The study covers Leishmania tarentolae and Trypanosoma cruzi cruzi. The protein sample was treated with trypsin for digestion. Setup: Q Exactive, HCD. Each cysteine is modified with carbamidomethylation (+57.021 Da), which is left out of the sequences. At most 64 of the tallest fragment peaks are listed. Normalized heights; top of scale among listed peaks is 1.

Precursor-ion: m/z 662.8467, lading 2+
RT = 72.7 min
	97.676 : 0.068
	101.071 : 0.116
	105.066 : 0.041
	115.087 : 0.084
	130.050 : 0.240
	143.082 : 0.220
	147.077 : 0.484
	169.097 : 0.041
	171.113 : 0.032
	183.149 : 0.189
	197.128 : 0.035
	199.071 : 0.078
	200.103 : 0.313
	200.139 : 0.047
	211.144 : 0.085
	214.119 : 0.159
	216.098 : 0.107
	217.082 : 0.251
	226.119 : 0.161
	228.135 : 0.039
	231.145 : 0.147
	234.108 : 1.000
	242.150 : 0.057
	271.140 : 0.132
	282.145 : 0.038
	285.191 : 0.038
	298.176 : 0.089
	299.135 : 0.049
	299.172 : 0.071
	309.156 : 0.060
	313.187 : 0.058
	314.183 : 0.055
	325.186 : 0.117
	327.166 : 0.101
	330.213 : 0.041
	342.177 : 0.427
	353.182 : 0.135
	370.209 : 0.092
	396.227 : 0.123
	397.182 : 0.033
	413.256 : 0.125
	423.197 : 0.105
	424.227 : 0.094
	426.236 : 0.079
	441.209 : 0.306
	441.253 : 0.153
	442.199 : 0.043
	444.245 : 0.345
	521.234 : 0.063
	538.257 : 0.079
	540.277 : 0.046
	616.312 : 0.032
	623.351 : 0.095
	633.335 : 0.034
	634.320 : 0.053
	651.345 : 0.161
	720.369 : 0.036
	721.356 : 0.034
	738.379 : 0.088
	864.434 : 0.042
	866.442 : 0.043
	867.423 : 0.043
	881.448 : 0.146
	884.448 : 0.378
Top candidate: AAAQVPQTNPISQ
Confidence in the match: 99%
PTMs: none | Monoisotopic mass: 1323.6783 Da | Precursor mass error: +0.4 ppm | Intensity explained: 77% | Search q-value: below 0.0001 | Species: Leishmania tarentolae | Precursor neutral mass: 1323.679 Da | Residues the ladder does not order: P6-N9, P10-I11
Peak assignments:
101.071,imm Q
115.087,a2
130.050,y1-NH3
143.082,b2
147.077,y1
183.149,internal PI-CO
197.128,internal VP
200.103,internal AQ
200.139,internal QV-CO
211.144,internal PI
214.119,b3
216.098,y2-H2O
217.082,y2-NH3
226.119,internal PQ
228.135,internal QV
234.108,y2
271.140,internal AAQ
298.176,internal PIS
299.172,internal AQV
309.156,internal PQT-H2O
314.183,a4
325.186,internal QVP
327.166,internal PQT
342.177,b4
370.209,internal AAQV
396.227,internal AQVP
426.236,y4-H2O
441.209,internal PQTN
444.245,y4
540.277,y5-H2O
651.345,internal PQTNPI
866.442,y8-H2O
867.423,y8-NH3
881.448,b9
884.448,y8